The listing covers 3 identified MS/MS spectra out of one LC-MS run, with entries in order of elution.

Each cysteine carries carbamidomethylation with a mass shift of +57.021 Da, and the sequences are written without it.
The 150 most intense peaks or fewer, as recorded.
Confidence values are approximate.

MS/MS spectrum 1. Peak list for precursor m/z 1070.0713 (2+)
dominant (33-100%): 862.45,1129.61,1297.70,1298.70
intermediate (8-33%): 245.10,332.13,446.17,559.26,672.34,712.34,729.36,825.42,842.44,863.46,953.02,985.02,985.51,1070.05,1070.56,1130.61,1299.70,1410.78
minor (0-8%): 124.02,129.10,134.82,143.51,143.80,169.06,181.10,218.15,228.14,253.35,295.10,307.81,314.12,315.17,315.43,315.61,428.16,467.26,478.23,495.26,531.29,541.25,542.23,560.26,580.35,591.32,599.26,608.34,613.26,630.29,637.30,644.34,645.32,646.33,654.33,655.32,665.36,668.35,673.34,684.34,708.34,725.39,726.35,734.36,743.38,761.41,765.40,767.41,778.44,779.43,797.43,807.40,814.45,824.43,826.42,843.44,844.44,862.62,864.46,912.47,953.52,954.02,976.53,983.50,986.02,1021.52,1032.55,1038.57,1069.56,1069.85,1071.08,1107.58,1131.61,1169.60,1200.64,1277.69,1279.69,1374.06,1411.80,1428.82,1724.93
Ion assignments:
218.15 → y2
531.29 → y5
668.35 → y6
765.40 → y7
862.45 → y8
1032.55 → y10
1129.61 → y11
1200.64 → y12
1297.70 → y13
1410.78 → y14
1724.93 → y17
985.02 → y19^2
729.36 → b7
842.44 → b8
1107.58 → b11
1277.69 → b13
129.10 → y1-H2O
953.02 → y19-CH4SO^2
599.26 → b6-NH3
665.36 → b7-CH4SO
712.34 → b7-NH3
778.44 → b8-CH4SO
824.43 → b8-H2O
825.42 → b8-NH3
814.45 → a8
228.14 → int. NL
245.10 → int. PM(+15.99)
314.12 → int. PM(+15.99)S-H2O
332.13 → int. PM(+15.99)S
446.17 → int. PM(+15.99)SN
559.26 → int. PM(+15.99)SNL
672.34 → int. PM(+15.99)SNLL
560.26 → int. PM(+15.99)SNL isotope
673.34 → int. PM(+15.99)SNLL isotope
826.42 → b8-NH3 isotope
843.44 → b8 isotope
863.46 → y8 isotope
864.46 → y8 2nd isotope
953.52 → y19-CH4SO^2 isotope
954.02 → y19-CH4SO^2 2nd isotope
985.51 → y19^2 isotope
986.02 → y19^2 2nd isotope
1130.61 → y11 isotope
1131.61 → y11 2nd isotope
1298.70 → y13 isotope
1299.70 → y13 2nd isotope
Plausible peptides:
1) VAPM(+15.99)SNLLPAPGLPPHGQQAK [99%]
PTMs: oxidation on M4; Matched intensity: 79%; Protein match: AT-rich interactive domain-containing protein 3B (ARID3B, Q8IVW6)

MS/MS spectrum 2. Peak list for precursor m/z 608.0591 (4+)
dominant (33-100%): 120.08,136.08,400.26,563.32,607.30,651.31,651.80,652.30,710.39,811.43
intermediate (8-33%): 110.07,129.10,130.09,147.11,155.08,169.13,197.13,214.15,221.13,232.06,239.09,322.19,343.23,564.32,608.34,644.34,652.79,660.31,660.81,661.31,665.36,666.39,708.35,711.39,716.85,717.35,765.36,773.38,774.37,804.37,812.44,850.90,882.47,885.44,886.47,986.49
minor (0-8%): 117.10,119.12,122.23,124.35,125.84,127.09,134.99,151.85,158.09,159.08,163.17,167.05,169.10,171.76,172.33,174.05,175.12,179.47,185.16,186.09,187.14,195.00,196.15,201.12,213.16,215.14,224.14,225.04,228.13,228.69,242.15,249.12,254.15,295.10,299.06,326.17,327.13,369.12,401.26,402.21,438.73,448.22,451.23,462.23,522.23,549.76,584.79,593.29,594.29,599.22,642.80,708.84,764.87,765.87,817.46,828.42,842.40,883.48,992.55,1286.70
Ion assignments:
147.11 → y1
343.23 → y3
400.26 → y4
563.32 → y5
710.39 → y6
811.43 → y7
882.47 → y8
242.15 → b2
660.31 → b12^2
716.85 → b13^2
129.10 → y1-H2O
130.09 → y1-NH3
224.14 → b2-H2O
326.17 → b3-NH3
594.29 → b11-NH3^2
651.31 → b12-H2O^2
651.80 → b12-NH3^2
764.87 → b14-H2O^2
765.36 → b14-NH3^2
850.90 → b16-H2O^2
214.15 → a2
127.09 → int. GP-CO
155.08 → int. GP
158.09 → int. NA-CO
159.08 → int. SA
169.13 → int. PV-CO
186.09 → int. NA
187.14 → int. LT-CO
197.13 → int. PV
215.14 → int. LT
221.13 → int. TF-CO
228.13 → int. LN
249.12 → int. TF
254.15 → int. GPV
110.07 → Imm-H
120.08 → Imm-F
136.08 → Imm-Y
401.26 → y4 isotope
564.32 → y5 isotope
652.30 → b12-NH3^2 isotope
660.81 → b12^2 isotope
661.31 → b12^2 2nd isotope
711.39 → y6 isotope
717.35 → b13^2 isotope
812.44 → y7 isotope
883.48 → y8 isotope
Plausible peptides:
1) QLTLQHHMGSADLNATFYGPVK with an M+1 precursor [90%]
PTMs: none; Matched intensity: 67%; Protein match: Cullin-3 (CUL3, Q13618)

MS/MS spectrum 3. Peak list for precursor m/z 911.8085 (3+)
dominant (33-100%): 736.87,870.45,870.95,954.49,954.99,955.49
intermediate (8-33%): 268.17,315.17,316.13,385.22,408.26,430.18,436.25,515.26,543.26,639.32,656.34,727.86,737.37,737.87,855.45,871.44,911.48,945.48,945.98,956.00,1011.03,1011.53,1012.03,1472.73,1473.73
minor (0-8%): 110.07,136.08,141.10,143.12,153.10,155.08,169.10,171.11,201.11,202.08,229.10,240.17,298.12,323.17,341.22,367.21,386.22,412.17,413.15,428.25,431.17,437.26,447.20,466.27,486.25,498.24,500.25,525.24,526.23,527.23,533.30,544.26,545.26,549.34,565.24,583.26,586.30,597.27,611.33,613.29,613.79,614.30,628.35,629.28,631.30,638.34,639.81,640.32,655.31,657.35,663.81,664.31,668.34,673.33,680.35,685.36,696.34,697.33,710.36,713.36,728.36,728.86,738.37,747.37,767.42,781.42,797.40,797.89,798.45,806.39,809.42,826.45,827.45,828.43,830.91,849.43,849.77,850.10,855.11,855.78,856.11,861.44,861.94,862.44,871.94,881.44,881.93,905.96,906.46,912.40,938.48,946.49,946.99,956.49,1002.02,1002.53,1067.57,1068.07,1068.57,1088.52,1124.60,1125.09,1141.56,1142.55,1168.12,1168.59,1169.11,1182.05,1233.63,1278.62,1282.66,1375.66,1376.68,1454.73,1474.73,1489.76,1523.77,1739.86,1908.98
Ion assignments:
385.22 → y3
500.25 → y4
629.28 → y5
828.43 → y7
1141.56 → y10
1278.62 → y11
639.81 → y11^2
1375.66 → y12
1472.73 → y13
736.87 → y13^2
1739.86 → y16
870.45 → y16^2
905.96 → y17^2
954.49 → y18^2
1011.03 → y19^2
1067.57 → y20^2
1124.60 → y21^2
1168.12 → y22^2
1233.63 → y23^2
855.11 → y24^3
171.11 → b2
268.17 → b3
713.36 → b7
826.45 → b8
367.21 → y3-H2O
938.48 → y8-H2O
631.30 → y11-NH3^2
1454.73 → y13-H2O
727.86 → y13-H2O^2
861.44 → y16-H2O^2
945.48 → y18-H2O^2
945.98 → y18-NH3^2
1002.02 → y19-H2O^2
153.10 → b2-H2O
583.26 → b6-NH3
696.34 → b7-NH3
809.42 → b8-NH3
143.12 → a2
240.17 → a3
141.10 → int. AP-CO
155.08 → int. PG
169.10 → int. AP
201.11 → int. PM-CO
202.08 → int. SN
229.10 → int. PM
298.12 → int. PMS-H2O
315.17 → int. SNL
316.13 → int. PMS
323.17 → int. PAPG
341.22 → int. NLL
428.25 → int. SNLL
430.18 → int. PMSN
436.25 → int. PAPGL
543.26 → int. PMSNL
656.34 → int. PMSNLL
110.07 → Imm-H
437.26 → int. PAPGL isotope
544.26 → int. PMSNL isotope
657.35 → int. PMSNLL isotope
728.36 → y13-H2O^2 isotope
728.86 → y13-H2O^2 2nd isotope
737.37 → y13^2 isotope
737.87 → y13^2 2nd isotope
738.37 → y13^2 3rd isotope
827.45 → b8 isotope
855.45 → y24^3 isotope
855.78 → y24^3 2nd isotope
861.94 → y16-H2O^2 isotope
862.44 → y16-H2O^2 2nd isotope
870.95 → y16^2 isotope
871.44 → y16^2 2nd isotope
871.94 → y16^2 3rd isotope
906.46 → y17^2 isotope
946.49 → y18-NH3^2 isotope
946.99 → y18-NH3^2 2nd isotope
954.99 → y18^2 isotope
955.49 → y18^2 2nd isotope
956.00 → y18^2 3rd isotope
1011.53 → y19^2 isotope
1012.03 → y19^2 2nd isotope
1068.07 → y20^2 isotope
1068.57 → y20^2 2nd isotope
1473.73 → y13 isotope
1474.73 → y13 2nd isotope
Plausible peptides:
1) VAPMSNLLPAPGLPPHGQQAKEDHTK [99%]
PTMs: none; Matched intensity: 82%; Protein match: AT-rich interactive domain-containing protein 3B (ARID3B, Q8IVW6)

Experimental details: Sample organism: Homo sapiens. Digestion of the proteins employed trypsin. Fragmentation was carried out by HCD.